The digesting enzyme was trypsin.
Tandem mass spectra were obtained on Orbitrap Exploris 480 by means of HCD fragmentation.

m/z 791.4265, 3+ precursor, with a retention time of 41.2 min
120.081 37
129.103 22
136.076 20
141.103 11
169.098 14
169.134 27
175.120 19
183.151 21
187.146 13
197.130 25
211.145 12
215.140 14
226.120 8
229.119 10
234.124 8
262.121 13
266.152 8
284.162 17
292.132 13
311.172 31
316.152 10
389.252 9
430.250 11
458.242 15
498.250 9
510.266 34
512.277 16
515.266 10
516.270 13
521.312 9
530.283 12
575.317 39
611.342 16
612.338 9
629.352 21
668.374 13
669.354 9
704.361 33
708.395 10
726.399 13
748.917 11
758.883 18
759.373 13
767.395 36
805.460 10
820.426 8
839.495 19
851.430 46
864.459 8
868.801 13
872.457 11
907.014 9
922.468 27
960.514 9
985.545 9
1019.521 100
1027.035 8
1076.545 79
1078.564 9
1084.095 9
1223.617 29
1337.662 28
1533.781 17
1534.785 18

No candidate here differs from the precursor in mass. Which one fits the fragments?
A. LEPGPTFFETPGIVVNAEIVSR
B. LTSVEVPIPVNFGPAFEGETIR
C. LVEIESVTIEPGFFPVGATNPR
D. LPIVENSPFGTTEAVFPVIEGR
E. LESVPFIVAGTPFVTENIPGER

Option B. Totals of matched b and y ions: 1 for A, 19 for B, 1 for C, 2 for D and 2 for E.

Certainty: 99%
Annotation:
- 1019.521: y9
- 1076.545: y10
- 851.430: y7
- 575.317: y5
- 120.081: immonium F
- 767.395: y14(2+)
- 510.266: y9(2+)
- 704.361: y6
- 311.172: internal PVN
- 1223.617: y11
- 1337.662: y12
- 922.468: y8
- 197.130: b2-H2O
- 629.352: b6
- 183.151: internal PI-CO
- 839.495: b8
- 175.120: y1
- 758.883: y14-NH3(2+)
- 1534.785: y14+i
- 284.162: b3-H2O
- 1533.781: y14
- 512.277: b5-H2O
- 611.342: b6-H2O
- 458.242: internal PVNF
- 169.098: internal PA
- 215.140: b2
- 262.121: internal NF
- 726.399: b7
- 187.146: a2
- 211.145: internal PI
- 530.283: b5
- 141.103: internal PA-CO
- 872.457: y16(2+)
- 229.119: internal VE
- 708.395: b7-H2O
- 515.266: internal PVNFG
- 316.152: internal SVE
- 521.312: internal PIPVN
- 389.252: y3
- 1027.035: y19-H2O(2+)
- 234.124: internal NF-CO
- 226.120: internal GPA